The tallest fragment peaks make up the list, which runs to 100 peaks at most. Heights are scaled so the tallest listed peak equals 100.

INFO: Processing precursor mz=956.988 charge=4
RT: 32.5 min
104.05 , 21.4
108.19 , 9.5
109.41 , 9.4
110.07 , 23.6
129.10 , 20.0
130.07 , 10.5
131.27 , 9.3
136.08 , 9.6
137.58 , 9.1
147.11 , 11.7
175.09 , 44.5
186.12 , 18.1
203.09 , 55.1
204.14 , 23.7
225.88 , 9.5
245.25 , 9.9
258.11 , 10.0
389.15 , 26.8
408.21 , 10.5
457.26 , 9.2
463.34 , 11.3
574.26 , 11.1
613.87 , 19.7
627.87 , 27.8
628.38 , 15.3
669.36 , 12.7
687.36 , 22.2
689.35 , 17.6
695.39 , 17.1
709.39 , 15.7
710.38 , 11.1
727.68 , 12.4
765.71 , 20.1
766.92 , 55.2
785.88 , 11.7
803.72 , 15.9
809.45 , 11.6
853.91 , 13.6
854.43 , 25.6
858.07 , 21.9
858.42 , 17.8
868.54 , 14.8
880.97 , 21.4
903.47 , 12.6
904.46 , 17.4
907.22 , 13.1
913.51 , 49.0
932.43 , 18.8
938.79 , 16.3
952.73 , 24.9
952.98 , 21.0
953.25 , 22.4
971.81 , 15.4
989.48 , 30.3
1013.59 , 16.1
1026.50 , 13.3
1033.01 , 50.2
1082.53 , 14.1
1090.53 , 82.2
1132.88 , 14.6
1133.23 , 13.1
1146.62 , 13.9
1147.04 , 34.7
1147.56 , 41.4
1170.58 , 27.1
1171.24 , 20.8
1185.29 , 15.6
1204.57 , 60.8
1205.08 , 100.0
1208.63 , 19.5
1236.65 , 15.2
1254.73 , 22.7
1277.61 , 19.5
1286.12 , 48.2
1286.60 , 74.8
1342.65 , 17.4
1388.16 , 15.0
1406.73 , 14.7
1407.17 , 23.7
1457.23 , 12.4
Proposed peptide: MAADGKIKVVGALYDIDSGDVHWFGEHPSNANLIGK
ID confidence: 99%
Modifications: none
Elemental formula: C171H262N46O52S
Monoisotopic mass: 3823.8992 Da
Bond coverage: 20 of 35
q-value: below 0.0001
Protein match: Carbonic anhydrase (C3Y92_10155, A0A4P6I1C1)
Observed mass: 3823.923 Da
Assignments:
147.11: y1
204.14: y2
913.51: y9
457.26: y9 2+
1236.65: y12
853.91: y15 2+
903.47: y16 2+
989.48: y18 2+
1033.01: y19 2+
1090.53: y20 2+
1147.04: y21 2+
1204.57: y22 2+
1286.12: y23 2+
1342.65: y24 2+
203.09: b2
389.15: b4
574.26: b6
687.36: b7
1013.59: b10
1254.73: b13
627.87: b13 2+
709.39: b14 2+
766.92: b15 2+
880.97: b17 2+
952.98: b19 2+
1388.16: b26 2+
129.10: y1-H2O
186.12: y2-H2O
1277.61: y23-NH3 2+
175.09: a2
952.73: prec-NH3 4+
258.11: int AAD
104.05: Imm-M
110.07: Imm-H
136.08: Imm-Y
1205.08: y22 2+ iso1

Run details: The sample: material: cells; genotype: wild type; treatment: electron donor: ethanol; dose: 20 mM; medium: sulfate basal medium with cobalt and vitamin B12; time: mid-exponential phase. The digest was prepared with trypsin. The mass spectrometer used was Orbitrap Exploris 480, with HCD as the fragmentation method.